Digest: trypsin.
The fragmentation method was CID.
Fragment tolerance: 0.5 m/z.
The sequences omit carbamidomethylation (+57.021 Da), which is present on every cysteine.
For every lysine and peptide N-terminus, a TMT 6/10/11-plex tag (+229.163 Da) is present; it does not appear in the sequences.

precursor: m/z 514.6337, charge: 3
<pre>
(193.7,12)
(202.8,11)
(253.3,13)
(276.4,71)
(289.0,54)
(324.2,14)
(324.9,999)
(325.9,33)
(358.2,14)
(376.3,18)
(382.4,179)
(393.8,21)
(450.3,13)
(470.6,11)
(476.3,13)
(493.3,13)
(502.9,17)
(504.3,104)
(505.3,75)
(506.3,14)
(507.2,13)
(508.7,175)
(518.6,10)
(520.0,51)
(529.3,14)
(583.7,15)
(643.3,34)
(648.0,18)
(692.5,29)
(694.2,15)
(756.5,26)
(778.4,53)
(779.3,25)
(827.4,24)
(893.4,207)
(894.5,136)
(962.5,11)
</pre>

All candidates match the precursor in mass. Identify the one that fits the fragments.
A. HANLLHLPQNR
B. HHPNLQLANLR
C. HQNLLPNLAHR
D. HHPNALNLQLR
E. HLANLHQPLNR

The answer is D.

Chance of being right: 99%
Peak assignments: y5 643.3, y6 756.5, y7 827.4, y9++ 520.0, b2 504.3, b5++ 393.8, p-H2O+++ 508.7